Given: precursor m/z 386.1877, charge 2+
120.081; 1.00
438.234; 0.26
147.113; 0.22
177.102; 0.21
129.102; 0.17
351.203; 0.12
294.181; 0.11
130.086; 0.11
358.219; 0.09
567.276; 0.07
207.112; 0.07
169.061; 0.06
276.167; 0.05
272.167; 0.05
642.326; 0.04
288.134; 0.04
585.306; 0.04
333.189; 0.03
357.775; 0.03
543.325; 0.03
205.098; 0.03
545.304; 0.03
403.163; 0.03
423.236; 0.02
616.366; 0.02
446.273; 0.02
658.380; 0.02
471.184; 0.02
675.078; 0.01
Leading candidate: EGFSGFK (confident, 99%)
Explained intensity: 81%; Bond coverage: 6 of 6; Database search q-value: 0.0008; Protein: F-box DNA helicase 1 (FBH1, Q8NFZ0); Protein positions: 816-822; Protein's organism: Homo sapiens; Stretches of unproven order: none
Fragment assignments:
120.08  imm F
438.23  y4
147.11  y1
177.10  internal GF-28
129.10  y1-18
351.20  y3
294.18  y2
130.09  y1-17
169.06  b2-18
642.33  y6
585.31  y5
333.19  y3-18
205.10  internal GF
403.16  b4-18

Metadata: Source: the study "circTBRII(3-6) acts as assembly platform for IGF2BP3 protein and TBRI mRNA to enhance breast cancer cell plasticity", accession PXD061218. Sample from Homo sapiens. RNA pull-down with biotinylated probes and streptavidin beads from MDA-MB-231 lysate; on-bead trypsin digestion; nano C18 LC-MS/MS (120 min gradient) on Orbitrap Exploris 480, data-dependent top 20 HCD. Conditions of this sample: strain: MDA-MB-231; material: cell lysate; extract: RNA pull-down with biotinylated antisense probe, on-bead tryptic digest. Peptides were generated by digestion with trypsin. The spectra come from Orbitrap Exploris 480, and fragmentation was by HCD.